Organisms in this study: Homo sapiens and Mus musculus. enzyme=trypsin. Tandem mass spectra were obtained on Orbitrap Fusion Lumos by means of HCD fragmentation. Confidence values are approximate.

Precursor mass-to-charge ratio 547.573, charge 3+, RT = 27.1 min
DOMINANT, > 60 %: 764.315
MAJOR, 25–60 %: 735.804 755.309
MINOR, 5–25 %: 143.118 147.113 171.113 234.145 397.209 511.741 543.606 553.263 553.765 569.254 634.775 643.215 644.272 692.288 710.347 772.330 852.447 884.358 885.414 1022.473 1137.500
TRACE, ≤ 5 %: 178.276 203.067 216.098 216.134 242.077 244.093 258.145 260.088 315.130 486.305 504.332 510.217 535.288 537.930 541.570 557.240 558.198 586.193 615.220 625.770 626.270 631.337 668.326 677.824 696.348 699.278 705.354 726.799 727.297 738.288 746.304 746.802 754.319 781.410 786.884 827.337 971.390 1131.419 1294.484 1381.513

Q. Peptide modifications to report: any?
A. Yes. Reportable: carbamidomethylation on C11.

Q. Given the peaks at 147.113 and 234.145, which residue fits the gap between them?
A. Difference 87.032, in line with serine (S) (residue mass 87.032).

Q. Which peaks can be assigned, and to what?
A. y1 +K 147.113, y2 +S 234.145, y3 +Y 397.209, y4 +C(cam) 557.240, y5 +S 644.272, y6 +Q 772.330, y7 +L 885.414, y8 +H 1022.473, y8++ 511.741, y9 +D 1137.500, y9++ 569.254, y10++ +M 634.775, y11++ +D 692.288, y12++ +S 735.804, y13++ +G 764.315, b2 +LG 171.113, b3 +S 258.145, y2-H2O 216.134, y6-H2O 754.319, y6-NH3 755.309, y10-H2O++ 625.770, y12-H2O++ 726.799, y12-NH3++ 727.297, b7-H2O 738.288, a2 143.118, precursor-H2O+++ 541.570, internal-SD 203.067, internal-QS 216.098, internal-GSD-H2O 242.077, internal-GSD 260.088, y10-H2O++ isotope 626.270

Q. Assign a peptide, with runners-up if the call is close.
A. LGSDMDHLQSC(cam)YSK, 0.99

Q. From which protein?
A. Afadin- and alpha-actinin-binding protein (SSX2IP, Q9Y2D8, Homo sapiens), residues 127 to 140.

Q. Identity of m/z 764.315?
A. It is y13++ at m/z 764.315: the last 13 residues (GSDMDHLQSCYSK), charge 2+.